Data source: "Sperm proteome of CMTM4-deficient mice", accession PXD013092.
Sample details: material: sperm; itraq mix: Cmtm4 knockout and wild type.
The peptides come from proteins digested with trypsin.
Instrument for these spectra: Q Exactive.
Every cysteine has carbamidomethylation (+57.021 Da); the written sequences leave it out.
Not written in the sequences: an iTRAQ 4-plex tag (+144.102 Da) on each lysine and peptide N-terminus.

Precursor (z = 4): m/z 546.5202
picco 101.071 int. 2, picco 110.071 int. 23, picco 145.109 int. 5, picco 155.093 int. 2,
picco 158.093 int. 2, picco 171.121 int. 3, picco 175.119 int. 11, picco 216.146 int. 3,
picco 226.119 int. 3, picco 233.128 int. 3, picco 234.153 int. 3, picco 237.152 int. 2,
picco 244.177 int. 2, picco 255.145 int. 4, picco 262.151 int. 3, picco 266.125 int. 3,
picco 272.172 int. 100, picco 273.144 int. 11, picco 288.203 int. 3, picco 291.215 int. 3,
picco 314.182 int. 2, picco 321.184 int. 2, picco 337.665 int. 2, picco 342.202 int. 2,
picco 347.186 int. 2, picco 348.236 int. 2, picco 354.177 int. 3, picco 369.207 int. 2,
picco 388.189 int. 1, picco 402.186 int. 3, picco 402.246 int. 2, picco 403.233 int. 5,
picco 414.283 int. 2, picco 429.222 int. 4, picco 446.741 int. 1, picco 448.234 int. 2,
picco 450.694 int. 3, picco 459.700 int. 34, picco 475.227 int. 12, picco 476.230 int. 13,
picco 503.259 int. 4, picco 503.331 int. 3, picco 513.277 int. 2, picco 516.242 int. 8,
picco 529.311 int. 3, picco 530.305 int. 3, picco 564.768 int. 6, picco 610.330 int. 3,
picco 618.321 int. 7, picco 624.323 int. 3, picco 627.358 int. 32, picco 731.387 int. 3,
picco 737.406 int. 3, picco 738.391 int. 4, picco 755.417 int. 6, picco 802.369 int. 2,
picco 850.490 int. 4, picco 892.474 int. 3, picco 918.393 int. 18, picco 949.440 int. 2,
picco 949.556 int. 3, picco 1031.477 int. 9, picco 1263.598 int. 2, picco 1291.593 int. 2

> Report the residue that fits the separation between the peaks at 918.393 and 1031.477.
Subtraction gives 113.084, which matches the residue mass of leucine or isoleucine (L/I) (113.084).

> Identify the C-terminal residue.
The residue is arginine (R).

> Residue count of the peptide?
16 residues.

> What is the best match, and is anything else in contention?
REDEEDIPYHQPQQVR
Assignment confidence: secure, 99%

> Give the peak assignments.
459.700 is b6++, 627.358 is y5, 110.071 is imm. H, 918.393 is b6, 175.119 is y1, 273.144 is b3++, 1031.477 is b7, 516.242 is b7++, 755.417 is y6, 564.768 is b8++, 145.109 is whole tag, 738.391 is y6-NH3, 530.305 is y4, 354.177 is int QPQ, 266.125 is int HQ, 450.694 is b6-H2O++, 402.186 is b5++, 892.474 is y7, 226.119 is int QP, 610.330 is y5-NH3, 1263.598 is a9, 402.246 is y3, 337.665 is b4++, 158.093 is y1-NH3, 101.071 is imm. Q, 1291.593 is b9, 314.182 is y5++, 513.277 is y4-NH3, 446.741 is y7++

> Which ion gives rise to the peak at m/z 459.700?
m/z 459.700 is identified as b6++, representing the first 6 residues (REDEED), charge 2+.